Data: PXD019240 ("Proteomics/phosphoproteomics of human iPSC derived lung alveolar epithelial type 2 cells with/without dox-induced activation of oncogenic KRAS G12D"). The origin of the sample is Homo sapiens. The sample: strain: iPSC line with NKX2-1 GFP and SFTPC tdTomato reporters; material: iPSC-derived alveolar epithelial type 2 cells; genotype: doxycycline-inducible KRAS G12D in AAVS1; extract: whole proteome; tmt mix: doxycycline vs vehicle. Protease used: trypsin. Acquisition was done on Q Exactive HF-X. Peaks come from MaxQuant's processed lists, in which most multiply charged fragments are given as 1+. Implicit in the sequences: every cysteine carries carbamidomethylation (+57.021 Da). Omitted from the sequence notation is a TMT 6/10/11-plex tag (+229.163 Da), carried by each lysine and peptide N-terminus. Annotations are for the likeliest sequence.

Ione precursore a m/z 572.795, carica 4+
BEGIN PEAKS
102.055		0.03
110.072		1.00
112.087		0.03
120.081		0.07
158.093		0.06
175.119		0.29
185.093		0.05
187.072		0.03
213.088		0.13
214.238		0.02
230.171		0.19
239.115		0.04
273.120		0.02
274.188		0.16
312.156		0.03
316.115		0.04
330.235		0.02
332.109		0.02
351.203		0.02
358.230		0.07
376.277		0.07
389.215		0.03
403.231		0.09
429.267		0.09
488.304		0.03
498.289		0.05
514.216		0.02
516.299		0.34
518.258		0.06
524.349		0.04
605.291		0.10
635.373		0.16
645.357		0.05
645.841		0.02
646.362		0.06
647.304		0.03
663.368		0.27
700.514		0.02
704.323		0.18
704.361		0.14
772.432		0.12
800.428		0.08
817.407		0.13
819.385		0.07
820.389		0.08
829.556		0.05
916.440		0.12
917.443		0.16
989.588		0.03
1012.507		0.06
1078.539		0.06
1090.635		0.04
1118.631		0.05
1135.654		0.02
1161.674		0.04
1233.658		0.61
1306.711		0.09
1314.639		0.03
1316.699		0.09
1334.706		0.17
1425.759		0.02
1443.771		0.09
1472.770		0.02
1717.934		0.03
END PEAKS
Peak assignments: 175.119 y(1)+ +R, 389.215 y(3)+ +VD, 518.258 y(4)+ +E, 647.304 y(5)+ +E, 704.323 y(6)+ +G, 817.407 y(7)+ +L, 700.514 b(2)+ +LK, 829.556 b(3)+ +E, 989.588 b(4)+ +C, 1118.631 b(5)+ +E, 1233.658 b(6)+ +D, 1334.706 b(7)+ +T, 158.093 y(1)-NH3+, 273.120 y(2)-NH3+, 1316.699 b(7)-H2O+, 1090.635 a(5)+, 1306.711 a(7)+, 187.072 internal GE, 239.115 internal TH, 316.115 internal GEE, 102.055 immonium E, 110.072 immonium H, 112.087 immonium R-NH3, 230.171 cleaved tag
Best candidate: LKECEDTHLGEEVDR
Estimated probability: 99%
Competing matches: none
Chemical formula: C90[13C]8H160N24[15N]2O34S; Share of listed intensity explained: 51%; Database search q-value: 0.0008; Protein match: Nardilysin (NRDC, O43847)